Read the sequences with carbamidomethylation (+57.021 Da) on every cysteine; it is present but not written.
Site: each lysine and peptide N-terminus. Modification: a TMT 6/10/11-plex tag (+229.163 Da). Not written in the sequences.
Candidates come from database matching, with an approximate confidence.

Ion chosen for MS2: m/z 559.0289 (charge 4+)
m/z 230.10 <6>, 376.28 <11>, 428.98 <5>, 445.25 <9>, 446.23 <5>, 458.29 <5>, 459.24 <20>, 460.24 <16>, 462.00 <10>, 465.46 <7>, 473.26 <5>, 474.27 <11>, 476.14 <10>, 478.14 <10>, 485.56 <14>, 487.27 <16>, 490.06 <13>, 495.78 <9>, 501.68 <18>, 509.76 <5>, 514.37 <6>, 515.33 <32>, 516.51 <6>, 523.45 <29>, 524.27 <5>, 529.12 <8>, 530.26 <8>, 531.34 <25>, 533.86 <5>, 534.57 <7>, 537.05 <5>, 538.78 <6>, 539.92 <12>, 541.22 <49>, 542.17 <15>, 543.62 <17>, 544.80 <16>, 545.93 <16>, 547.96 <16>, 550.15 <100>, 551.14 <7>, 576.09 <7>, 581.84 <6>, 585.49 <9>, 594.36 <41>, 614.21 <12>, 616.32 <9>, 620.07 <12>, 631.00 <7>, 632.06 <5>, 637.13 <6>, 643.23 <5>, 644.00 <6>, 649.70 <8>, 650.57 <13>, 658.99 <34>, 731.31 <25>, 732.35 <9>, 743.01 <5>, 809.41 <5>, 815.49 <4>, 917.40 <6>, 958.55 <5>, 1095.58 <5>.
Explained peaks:
* 376.28 = y(1)
* 490.06 = y(2)
* 478.14 = y(6)++
* 543.62 = y(7)++
* 594.36 = y(8)++
* 658.99 = y(9)++
* 809.41 = y(11)++
* 487.27 = b(3)
* 616.32 = b(4)
* 731.31 = b(5)
* 917.40 = b(6)
* 815.49 = b(12)++
* 473.26 = y(2)-NH3
* 585.49 = y(8)-H2O++
* 459.24 = a(3) or b(6)++
* 732.35 = b(5) M+1
Ranked matches:
1) ASVEDWETMIDTNNK with a sodium ion in place of a proton (+21.982 Da); the site is not settled - probable
Protein: NADP-dependent 3-hydroxy acid dehydrogenase YdfG (ydfG, P39831)
Position in protein: 94-108
Precursor neutral mass: 2232.086 Da

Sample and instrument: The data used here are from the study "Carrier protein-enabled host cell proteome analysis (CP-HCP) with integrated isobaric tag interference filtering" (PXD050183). Source organism: Escherichia coli. The sample was digested using trypsin. MS instrument: Orbitrap Fusion | fragmentation: CID. MS2 resolution: low (0.5 m/z tolerance).